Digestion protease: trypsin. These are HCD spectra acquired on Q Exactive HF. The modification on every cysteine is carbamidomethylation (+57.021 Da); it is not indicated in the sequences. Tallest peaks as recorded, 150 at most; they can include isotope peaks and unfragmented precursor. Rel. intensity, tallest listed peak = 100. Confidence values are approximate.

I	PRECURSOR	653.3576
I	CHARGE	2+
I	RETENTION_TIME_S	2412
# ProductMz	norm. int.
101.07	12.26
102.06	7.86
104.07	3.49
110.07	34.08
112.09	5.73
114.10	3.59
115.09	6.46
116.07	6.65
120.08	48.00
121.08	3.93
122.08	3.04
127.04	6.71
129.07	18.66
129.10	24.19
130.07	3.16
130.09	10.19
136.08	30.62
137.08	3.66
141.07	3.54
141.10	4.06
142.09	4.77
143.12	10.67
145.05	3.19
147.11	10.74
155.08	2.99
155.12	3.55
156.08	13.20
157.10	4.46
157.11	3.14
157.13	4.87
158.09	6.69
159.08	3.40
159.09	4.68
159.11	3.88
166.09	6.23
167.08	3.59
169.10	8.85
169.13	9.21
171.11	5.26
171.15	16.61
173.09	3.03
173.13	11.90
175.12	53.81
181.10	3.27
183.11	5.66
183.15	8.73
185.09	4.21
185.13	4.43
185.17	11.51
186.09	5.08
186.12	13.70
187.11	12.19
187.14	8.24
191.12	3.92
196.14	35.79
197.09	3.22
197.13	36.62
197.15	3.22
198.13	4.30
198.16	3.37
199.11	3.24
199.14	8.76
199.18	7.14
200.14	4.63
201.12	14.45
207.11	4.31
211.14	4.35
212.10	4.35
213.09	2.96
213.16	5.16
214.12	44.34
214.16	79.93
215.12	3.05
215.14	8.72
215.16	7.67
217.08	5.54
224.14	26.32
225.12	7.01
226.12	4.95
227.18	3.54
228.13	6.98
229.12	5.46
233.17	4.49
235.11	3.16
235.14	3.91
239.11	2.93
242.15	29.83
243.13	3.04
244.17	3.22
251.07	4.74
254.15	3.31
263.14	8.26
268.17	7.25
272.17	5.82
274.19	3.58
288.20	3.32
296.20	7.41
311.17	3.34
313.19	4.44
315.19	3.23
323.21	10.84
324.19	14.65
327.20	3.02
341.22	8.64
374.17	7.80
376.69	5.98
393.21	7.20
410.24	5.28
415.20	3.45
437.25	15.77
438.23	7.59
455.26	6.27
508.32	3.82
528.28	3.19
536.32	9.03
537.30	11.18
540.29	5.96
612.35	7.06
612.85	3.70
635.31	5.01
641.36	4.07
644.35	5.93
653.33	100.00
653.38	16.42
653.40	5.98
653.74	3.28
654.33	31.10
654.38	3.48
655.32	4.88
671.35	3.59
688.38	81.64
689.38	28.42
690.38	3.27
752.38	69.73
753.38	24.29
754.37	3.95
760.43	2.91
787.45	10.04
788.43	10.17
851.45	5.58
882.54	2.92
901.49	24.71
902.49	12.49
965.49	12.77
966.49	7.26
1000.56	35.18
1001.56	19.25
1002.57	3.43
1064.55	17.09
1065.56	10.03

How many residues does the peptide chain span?
A total of 11 residues.

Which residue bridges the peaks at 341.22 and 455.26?
The gap comes to 114.04. The residue that fits is asparagine (N), residue mass 114.04.

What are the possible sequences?
QIVNVPSFM(+15.99)VR, 99%

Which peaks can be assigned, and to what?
{"101.07": "a1", "112.09": "R-NH3 immonium", "120.08": "F immonium", "121.08": "F immonium iso1", "157.11": "y1-H2O", "158.09": "y1-NH3", "175.12": "y1", "214.16": "a2", "215.16": "a2 iso1", "224.14": "b2-H2O", "225.12": "b2-NH3", "242.15": "b2", "274.19": "y2", "311.17": "int(NVP)", "313.19": "int(VNV)", "323.21": "b3-H2O", "324.19": "b3-NH3", "327.20": "int(IVN)", "341.22": "b3", "376.69": "y6^2", "410.24": "int(VNVP)", "437.25": "b4-H2O", "438.23": "b4-NH3", "455.26": "b4", "536.32": "b5-H2O", "537.30": "b5-NH3", "644.35": "precursor-H2O^2", "655.32": "y5", "688.38": "y6-CH4SO", "689.38": "y6-CH4SO iso1", "690.38": "y6-CH4SO iso2", "752.38": "y6", "753.38": "y6 iso1", "787.45": "y7-CH4SO", "851.45": "y7", "901.49": "y8-CH4SO", "902.49": "y8-CH4SO iso1", "965.49": "y8", "966.49": "y8 iso1", "1000.56": "y9-CH4SO", "1001.56": "y9-CH4SO iso1", "1002.57": "y9-CH4SO iso2", "1064.55": "y9", "1065.56": "y9 iso1"}

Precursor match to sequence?
Computed m/z 653.3528, giving +7.3 ppm error.

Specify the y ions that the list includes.
y1, y2, y5, y6, y7, y8 and y9.

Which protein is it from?
30S ribosomal protein S4, chloroplastic (CFC21_011030, A0A9R1KS31, Triticum aestivum), residues 141 to 151; it is shared, with other genes numbering 1.

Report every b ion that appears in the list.
b2, b3 and b4.